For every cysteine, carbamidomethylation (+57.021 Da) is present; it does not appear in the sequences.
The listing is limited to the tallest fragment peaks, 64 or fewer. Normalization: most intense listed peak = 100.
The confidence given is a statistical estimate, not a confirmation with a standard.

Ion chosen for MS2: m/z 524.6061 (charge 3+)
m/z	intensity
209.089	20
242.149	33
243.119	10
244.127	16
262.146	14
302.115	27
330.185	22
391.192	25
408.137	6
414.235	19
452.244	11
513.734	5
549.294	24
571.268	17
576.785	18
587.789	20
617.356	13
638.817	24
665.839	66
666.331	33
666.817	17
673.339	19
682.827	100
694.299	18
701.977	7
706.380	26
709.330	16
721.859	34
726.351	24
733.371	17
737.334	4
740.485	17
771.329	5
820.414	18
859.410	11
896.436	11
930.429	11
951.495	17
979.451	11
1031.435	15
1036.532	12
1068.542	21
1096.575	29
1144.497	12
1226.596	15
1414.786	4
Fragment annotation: y(3) at 391.192 | y(6) at 706.380 | y(9) at 1096.575 | y(11)^2 at 665.839 | b(2) at 242.149 | b(9) at 1068.542 | y(4)-17^2 at 244.127 | y(10)-17 at 1226.596
Peptide call: IQSFFDKTTLESR (0.90)
Theoretical neutral mass: 1570.7991 Da
Precursor mass error: -1.7 ppm
Matched intensity: 25%
Bond coverage: 5 of 12
Source protein: Methyltransferase domain-containing protein (Fjoh_0296, A5FN84)
Taxon: Flavobacterium johnsoniae
Precursor neutral mass: 1570.796 Da
Order taken from the database: I1-Q2, S3-F4, F5-K7, E11-R13

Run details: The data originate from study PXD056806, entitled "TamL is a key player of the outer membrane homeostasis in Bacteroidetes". Sample organism: Flavobacterium johnsoniae. Conditions of this sample: medium: CYE medium. Proteins were subjected to digestion with trypsin. The mass spectrometer was timsTOF Pro.